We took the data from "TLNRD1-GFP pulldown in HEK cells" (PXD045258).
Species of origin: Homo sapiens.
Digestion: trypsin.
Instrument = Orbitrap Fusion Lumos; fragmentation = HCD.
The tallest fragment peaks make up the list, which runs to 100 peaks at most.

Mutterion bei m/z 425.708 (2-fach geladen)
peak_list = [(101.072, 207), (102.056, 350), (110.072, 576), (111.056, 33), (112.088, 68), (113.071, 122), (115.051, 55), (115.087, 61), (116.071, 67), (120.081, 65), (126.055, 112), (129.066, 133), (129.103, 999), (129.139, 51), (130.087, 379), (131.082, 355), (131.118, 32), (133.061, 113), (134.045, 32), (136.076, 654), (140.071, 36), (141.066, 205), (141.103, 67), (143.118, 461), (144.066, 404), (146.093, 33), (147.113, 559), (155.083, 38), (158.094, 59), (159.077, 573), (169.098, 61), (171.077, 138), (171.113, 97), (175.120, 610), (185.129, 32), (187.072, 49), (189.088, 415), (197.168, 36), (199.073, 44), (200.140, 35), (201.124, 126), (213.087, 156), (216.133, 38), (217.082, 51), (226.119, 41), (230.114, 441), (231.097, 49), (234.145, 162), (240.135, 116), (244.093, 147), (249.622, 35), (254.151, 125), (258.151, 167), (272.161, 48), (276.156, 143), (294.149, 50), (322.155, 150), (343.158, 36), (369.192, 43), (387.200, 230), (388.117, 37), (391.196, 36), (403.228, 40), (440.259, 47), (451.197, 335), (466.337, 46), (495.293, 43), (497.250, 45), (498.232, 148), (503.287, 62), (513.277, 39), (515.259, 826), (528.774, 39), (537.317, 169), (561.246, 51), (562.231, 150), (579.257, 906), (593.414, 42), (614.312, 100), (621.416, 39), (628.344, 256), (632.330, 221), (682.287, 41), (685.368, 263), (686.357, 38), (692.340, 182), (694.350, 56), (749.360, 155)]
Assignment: TGIQEM(+15.99)R
Probability correct: 99%
Modified residues: oxidation on M6
Calculated monoisotopic mass: 849.4015 Da
Bond coverage: 6 of 6
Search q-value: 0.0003
From protein: Splicing factor 3B subunit 2 (SF3B2, Q13435)
Species: Homo sapiens
Precursor neutral mass: 849.401 Da
Labelled peaks:
m/z 175.12: y(1)+
m/z 322.16: y(2)+
m/z 451.20: y(3)+
m/z 579.26: y(4)+
m/z 692.34: y(5)+
m/z 749.36: y(6)+
m/z 159.08: b(2)+
m/z 272.16: b(3)+
m/z 158.09: y(1)-NH3+
m/z 387.20: y(3)-CH4SO+
m/z 515.26: y(4)-CH4SO+
m/z 561.25: y(4)-H2O+
m/z 562.23: y(4)-NH3+
m/z 628.34: y(5)-CH4SO+
m/z 685.37: y(6)-CH4SO+
m/z 141.07: b(2)-H2O+
m/z 254.15: b(3)-H2O+
m/z 131.08: a(2)+
m/z 101.07: immonium Q
m/z 102.06: immonium E
m/z 112.09: immonium R-NH3